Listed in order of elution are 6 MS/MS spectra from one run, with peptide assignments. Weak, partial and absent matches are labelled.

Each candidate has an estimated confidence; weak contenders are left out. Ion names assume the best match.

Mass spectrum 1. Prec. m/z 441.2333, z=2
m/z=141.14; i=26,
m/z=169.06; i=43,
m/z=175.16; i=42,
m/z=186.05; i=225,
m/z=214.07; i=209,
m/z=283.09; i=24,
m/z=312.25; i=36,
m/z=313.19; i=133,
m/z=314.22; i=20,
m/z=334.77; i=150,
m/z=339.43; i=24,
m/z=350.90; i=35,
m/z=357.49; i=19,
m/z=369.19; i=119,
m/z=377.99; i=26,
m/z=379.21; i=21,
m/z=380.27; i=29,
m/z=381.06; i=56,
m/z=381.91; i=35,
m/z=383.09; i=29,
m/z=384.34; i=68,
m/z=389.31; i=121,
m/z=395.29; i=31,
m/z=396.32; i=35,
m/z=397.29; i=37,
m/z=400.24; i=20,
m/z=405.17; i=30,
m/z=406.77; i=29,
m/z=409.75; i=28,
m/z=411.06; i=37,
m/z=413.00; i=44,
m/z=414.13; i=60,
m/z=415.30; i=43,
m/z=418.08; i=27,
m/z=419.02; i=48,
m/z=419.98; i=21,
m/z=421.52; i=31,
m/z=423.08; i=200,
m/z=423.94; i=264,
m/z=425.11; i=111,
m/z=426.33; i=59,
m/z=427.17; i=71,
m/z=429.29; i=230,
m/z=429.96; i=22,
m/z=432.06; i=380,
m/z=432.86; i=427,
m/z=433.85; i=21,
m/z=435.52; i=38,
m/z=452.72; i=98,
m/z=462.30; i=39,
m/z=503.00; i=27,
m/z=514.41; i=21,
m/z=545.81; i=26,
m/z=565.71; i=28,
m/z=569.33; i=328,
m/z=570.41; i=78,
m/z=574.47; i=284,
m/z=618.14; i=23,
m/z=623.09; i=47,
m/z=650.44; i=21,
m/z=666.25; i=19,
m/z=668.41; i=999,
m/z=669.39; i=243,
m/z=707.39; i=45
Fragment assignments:
* 175.16 = y1
* 186.05 = a2
* 214.07 = b2
* 312.25 = y2
* 313.19 = b3
* 334.77 = y6++
* 369.19 = y3
* 432.06 = parent-H2O++
* 569.33 = y5
* 650.44 = y6-H2O
* 668.41 = y6
* 669.39 = y6 M+1
* 707.39 = b7
Putative peptide: NVVEAGHR (confidence 99%)
Elemental formula: C36H60N14O12

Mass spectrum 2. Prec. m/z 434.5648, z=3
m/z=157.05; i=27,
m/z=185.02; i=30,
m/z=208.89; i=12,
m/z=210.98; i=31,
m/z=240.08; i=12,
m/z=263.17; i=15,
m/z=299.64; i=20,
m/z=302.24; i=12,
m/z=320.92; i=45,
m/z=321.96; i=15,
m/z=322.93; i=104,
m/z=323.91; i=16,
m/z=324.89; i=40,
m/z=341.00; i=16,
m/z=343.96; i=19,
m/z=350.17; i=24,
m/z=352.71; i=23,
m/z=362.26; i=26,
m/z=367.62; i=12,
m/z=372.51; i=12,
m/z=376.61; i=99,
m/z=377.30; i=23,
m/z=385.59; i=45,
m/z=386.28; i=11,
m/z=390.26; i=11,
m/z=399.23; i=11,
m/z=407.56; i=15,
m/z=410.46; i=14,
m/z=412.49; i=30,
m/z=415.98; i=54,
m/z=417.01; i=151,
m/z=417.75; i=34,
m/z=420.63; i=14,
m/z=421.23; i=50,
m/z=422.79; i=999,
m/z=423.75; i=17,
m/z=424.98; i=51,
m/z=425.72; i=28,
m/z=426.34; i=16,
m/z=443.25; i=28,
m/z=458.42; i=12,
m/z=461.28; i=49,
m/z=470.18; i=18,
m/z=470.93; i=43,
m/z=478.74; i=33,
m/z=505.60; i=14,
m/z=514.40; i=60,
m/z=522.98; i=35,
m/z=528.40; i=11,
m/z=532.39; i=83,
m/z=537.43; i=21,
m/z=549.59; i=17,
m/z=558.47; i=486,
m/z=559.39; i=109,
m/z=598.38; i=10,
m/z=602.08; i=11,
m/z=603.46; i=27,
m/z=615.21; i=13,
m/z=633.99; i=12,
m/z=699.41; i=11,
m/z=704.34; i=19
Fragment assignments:
* 299.64 = b6++
* 350.17 = b7++
* 352.71 = y7++
* 362.26 = y3
* 376.61 = b8-H2O++
* 417.01 = y8++
* 421.23 = b9++
* 461.28 = y4
* 470.93 = b10++
* 532.39 = y5
* 603.46 = y6
Putative peptide: QQAAAQTAAVSQK (confidence 90%)
Elemental formula: C53H92N18O20

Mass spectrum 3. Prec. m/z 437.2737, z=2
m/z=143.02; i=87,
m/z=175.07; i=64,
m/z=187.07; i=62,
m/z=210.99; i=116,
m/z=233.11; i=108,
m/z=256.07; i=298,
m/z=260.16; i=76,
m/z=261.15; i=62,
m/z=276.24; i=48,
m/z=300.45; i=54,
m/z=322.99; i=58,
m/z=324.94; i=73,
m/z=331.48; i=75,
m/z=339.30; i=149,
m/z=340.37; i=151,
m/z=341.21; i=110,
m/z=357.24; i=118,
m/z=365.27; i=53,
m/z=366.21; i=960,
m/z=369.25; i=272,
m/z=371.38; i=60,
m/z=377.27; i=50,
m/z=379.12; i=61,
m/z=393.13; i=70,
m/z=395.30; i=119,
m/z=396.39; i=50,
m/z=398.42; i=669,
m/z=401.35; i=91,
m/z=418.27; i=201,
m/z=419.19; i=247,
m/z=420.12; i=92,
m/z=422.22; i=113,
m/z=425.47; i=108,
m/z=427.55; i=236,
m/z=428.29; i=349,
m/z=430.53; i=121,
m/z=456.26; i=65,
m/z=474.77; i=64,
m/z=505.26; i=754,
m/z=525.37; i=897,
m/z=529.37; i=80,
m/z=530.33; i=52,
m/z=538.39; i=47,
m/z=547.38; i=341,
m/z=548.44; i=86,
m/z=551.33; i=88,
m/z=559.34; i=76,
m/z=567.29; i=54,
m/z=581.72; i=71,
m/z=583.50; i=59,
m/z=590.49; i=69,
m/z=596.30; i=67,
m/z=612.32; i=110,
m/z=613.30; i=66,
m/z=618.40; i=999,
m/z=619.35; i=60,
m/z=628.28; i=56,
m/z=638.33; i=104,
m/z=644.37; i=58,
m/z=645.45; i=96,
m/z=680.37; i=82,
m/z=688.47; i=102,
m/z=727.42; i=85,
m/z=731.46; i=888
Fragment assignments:
* 143.02 = b2
* 256.07 = b3
* 366.21 = y7++
* 369.25 = b4
* 418.27 = y4
* 428.29 = parent-H2O++
* 456.26 = b5
* 505.26 = y5
* 525.37 = b6-H2O
* 618.40 = y6
* 619.35 = y6 M+1
* 638.33 = b7-H2O
* 727.42 = b8
* 731.46 = y7
Putative peptide: AAILSSLAK (confidence 99%)
Elemental formula: C39H72N10O12

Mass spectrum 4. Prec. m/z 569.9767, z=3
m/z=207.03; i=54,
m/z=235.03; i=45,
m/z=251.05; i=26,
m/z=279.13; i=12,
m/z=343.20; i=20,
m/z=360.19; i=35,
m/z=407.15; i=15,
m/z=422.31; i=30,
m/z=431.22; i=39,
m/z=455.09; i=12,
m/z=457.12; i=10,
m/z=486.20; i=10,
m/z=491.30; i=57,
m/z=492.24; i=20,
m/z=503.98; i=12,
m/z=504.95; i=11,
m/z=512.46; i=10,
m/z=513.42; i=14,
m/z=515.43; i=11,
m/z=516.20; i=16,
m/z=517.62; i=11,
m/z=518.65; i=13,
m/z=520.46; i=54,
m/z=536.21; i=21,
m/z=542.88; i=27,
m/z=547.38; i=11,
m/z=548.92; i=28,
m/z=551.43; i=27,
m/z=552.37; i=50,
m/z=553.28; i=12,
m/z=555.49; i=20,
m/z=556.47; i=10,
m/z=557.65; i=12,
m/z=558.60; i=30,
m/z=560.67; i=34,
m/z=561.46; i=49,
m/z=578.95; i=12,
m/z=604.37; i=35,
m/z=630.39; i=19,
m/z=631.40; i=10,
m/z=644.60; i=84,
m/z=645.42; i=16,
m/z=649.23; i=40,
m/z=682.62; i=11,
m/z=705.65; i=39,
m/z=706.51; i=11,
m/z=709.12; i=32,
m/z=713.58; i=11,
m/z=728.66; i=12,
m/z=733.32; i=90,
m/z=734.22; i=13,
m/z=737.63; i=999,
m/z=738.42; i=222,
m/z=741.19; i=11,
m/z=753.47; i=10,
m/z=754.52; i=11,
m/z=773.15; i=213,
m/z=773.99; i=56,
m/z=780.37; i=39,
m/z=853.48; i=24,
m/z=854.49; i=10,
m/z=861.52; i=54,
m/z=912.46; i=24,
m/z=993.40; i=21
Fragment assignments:
* 207.03 = a2
* 235.03 = b2
* 644.60 = y12++
* 709.12 = y13++
* 737.63 = y14++
* 773.15 = y15++
Putative peptide: YAGEM[+15.9949]GLVIKPMAIAK (confidence 80%); YAGEMGLVIKPM[+15.9949]AIAK (confidence 10%)

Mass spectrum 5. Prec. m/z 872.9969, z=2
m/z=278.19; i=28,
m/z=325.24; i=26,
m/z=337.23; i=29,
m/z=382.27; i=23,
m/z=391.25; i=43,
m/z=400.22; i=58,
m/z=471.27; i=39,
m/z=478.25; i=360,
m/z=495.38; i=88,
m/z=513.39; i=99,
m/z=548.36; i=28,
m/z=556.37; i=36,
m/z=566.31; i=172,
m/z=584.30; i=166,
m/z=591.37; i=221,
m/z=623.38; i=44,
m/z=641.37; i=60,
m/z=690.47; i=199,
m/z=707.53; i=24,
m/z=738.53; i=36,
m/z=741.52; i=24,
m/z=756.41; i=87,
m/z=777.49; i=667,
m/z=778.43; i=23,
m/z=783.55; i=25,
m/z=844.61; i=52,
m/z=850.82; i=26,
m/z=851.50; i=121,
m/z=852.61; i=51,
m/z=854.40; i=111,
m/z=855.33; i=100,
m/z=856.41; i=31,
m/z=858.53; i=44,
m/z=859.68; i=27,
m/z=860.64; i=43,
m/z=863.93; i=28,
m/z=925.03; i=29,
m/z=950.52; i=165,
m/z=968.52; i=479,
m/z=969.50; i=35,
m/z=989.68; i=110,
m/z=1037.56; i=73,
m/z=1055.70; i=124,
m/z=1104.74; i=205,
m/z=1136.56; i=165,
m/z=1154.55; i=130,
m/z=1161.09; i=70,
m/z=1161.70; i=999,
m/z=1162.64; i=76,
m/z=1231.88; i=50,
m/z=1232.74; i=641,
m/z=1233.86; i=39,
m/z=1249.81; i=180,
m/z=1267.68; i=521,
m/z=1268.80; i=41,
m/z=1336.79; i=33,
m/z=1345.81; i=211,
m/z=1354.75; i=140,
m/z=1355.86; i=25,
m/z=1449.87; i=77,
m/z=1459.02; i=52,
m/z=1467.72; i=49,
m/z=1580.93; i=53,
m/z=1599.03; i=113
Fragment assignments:
* 278.19 = y2
* 382.27 = b5-H2O
* 391.25 = y3
* 400.22 = b5
* 478.25 = y4
* 495.38 = b6-H2O or y9++
* 513.39 = b6
* 556.37 = a7
* 566.31 = b7-H2O
* 584.30 = b7
* 591.37 = y5
* 623.38 = b8-H2O
* 641.37 = b8
* 690.47 = y6
* 738.53 = b9-H2O
* 756.41 = b9
* 777.49 = y7
* 778.43 = y7 M+1
* 844.61 = y17++
* 851.50 = b10-H2O
* 852.61 = b10-H2O M+1
* 858.53 = y8-H2O
* 859.68 = y8-H2O M+1
* 863.93 = parent-H2O++
* 950.52 = b11-H2O
* 968.52 = b11
* 969.50 = b11 M+1
* 989.68 = y9
* 1037.56 = b12-H2O
* 1055.70 = b12
* 1104.74 = y10
* 1136.56 = b13-H2O
* 1154.55 = b13
* 1161.70 = y11
* 1162.64 = y11 M+1
* 1232.74 = y12
* 1233.86 = y12 M+1
* 1249.81 = b14-H2O
* 1267.68 = b14
* 1268.80 = b14 M+1
* 1336.79 = b15-H2O
* 1345.81 = y13
* 1354.75 = b15
* 1355.86 = b15 M+1
* 1449.87 = b16-H2O
* 1459.02 = y14
* 1467.72 = b16
* 1580.93 = b17-H2O
* 1599.03 = b17
Putative peptide: GSAALLAGDLVSVLSLMK (confidence 99%)
Elemental formula: C77H137N19O24S

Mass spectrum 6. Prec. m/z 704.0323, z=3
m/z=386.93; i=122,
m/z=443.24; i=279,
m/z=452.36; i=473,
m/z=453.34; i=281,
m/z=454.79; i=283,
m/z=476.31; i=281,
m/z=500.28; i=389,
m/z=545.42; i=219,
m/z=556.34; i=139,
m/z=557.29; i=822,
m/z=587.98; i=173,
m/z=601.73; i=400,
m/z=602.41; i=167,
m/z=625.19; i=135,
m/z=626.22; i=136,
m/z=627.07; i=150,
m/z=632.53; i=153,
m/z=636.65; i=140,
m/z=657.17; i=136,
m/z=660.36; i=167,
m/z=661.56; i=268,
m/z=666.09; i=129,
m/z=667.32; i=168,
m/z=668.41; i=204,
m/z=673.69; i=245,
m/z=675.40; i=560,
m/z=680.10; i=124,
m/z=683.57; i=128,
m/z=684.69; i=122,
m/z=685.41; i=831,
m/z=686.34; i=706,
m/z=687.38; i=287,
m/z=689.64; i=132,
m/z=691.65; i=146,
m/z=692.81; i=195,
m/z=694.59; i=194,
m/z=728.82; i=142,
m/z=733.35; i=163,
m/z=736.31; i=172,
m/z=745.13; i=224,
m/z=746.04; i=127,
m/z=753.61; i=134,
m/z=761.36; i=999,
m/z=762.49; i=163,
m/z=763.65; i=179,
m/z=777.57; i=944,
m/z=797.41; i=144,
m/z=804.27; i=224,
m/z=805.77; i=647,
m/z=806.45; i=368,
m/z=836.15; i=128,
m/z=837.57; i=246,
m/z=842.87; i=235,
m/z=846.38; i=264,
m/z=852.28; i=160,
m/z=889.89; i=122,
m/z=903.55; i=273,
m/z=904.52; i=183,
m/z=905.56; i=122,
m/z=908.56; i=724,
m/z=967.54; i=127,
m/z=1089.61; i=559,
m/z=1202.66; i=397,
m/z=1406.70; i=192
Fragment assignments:
* 454.79 = y8++
* 500.28 = y4
* 545.42 = b9++
* 557.29 = y5
* 601.73 = b10++
* 675.40 = b11++
* 689.64 = y12++
* 733.35 = b6
* 761.36 = y7
* 762.49 = y7 M+1
* 777.57 = b13++
* 805.77 = b14++
* 846.38 = b7
* 908.56 = y8
* 1089.61 = b9
* 1202.66 = b10
* 1406.70 = b12
Putative peptide: YIVEEVINEIFGFGPIDR (confidence 90%)
Elemental formula: C99H148N22O29

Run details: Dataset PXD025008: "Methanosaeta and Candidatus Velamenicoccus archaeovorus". Differential ultracentrifugation (10 000 S and 100 S), protein extraction, SDS-PAGE with 10 slices per lane, in-gel trypsin digestion, C18 ZipTip cleanup, Easy-nLC II nano-HPLC with LTQ Orbitrap Velos MS/MS. The sample: run type: fraction series; organism: Methanosaeta and Candidatus Velamenicoccus archaeovorus (enrichment culture); material: cells; medium: methanogenic medium with limonene as carbon source; extract: 10 000 S pellet (10kS cells); fraction: gel slice 02. The protein sample was treated with trypsin for digestion. Acquisition: CID on LTQ Orbitrap Velos. Fragments were measured at unit resolution, so match them within 0.5 m/z.